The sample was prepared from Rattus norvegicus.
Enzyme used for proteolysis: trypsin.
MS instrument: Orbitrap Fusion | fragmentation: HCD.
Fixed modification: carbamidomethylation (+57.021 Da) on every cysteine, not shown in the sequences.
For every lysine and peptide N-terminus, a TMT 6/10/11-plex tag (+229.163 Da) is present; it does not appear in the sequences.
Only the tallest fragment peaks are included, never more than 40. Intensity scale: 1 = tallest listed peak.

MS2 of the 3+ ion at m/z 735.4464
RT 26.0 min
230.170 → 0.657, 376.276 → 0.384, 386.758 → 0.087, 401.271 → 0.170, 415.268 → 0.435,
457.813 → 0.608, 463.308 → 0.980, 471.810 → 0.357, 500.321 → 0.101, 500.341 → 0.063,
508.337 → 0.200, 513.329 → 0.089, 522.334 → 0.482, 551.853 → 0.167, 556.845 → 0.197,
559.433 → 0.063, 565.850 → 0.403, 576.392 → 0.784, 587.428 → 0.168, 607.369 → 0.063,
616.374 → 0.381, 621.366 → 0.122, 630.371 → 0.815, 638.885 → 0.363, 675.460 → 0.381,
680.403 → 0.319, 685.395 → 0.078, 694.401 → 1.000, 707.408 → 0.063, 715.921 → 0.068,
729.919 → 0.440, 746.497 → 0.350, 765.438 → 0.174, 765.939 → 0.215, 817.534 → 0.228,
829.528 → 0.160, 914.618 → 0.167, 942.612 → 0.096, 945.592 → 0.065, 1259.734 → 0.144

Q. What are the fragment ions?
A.
y1 +K: 376.276
y2 +S: 463.308
y3 +I: 576.392
y4 +V: 675.460
y5 +A: 746.497
y6 +A: 817.534
y7 +Q: 945.592
b1 +K: 587.428
b3++ +QG: 386.758
b4 +G: 829.528
b4++: 415.268
b5 +I: 942.612
b5++: 471.810
b6++ +T: 522.334
b7++ +S: 565.850
b8 +E: 1259.734
b8++: 630.371
b9++ +Q: 694.401
b10++ +A: 729.919
b11++ +A: 765.438
b6-H2O++: 513.329
b7-H2O++: 556.845
b8-H2O++: 621.366
b9-H2O++: 685.395
a1: 559.433
a5: 914.618
cleaved tag: 230.170
b11++ iso1: 765.939

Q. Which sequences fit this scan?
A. KQGGITSEQAAVISK (0.99)